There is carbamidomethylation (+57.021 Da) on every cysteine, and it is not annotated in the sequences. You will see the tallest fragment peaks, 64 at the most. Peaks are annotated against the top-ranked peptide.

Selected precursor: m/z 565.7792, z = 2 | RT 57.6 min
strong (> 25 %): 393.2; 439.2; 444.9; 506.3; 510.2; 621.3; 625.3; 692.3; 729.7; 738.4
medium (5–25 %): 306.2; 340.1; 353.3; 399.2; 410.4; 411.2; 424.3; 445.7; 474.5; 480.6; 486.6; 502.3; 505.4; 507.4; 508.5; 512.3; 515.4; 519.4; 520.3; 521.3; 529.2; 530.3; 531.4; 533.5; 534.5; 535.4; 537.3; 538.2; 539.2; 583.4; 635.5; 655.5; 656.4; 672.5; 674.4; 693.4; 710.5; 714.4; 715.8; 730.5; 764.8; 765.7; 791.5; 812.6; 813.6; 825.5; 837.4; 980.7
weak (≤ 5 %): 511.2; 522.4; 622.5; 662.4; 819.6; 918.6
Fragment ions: 306.2 is y2, 393.2 is y3, 506.3 is y4, 621.3 is y5, 692.3 is y6, 791.5 is y7, 340.1 is b3, 439.2 is b4, 510.2 is b5, 625.3 is b6, 738.4 is b7, 825.5 is b8, 674.4 is y6-H2O, 411.2 is a4, 507.4 is y4 M+1, 511.2 is b5 M+1, 693.4 is y6 M+1
ID: [-17.0265]-QEVVADISMR
Confidence in the match: 0.99
Modifications: cyclisation to pyroglutamate on the N-terminus
Chemical formula: C47H79N13O17S
Theoretical neutral mass: 1129.5438 Da
Precursor mass error: +0.1 ppm
Explained intensity: 54%
Source protein: Uncharacterized protein (TCDM_05339, V5AZ24)
Location: 44-53
Species: Trypanosoma cruzi
Neutral mass: 1129.544 Da
Residues the ladder does not order: Q1-V3, M9-R10

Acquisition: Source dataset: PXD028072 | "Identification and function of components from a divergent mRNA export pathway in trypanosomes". This sample is of Trypanosoma cruzi Dm28c origin. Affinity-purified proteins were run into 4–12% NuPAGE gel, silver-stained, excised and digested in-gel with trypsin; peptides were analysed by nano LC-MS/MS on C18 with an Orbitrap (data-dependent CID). Conditions of this sample: strain: Dm28c; genotype: wild type. Proteolysis: trypsin. The data come from LTQ Orbitrap XL ETD. Fragment m/z values are accurate only to about 0.5.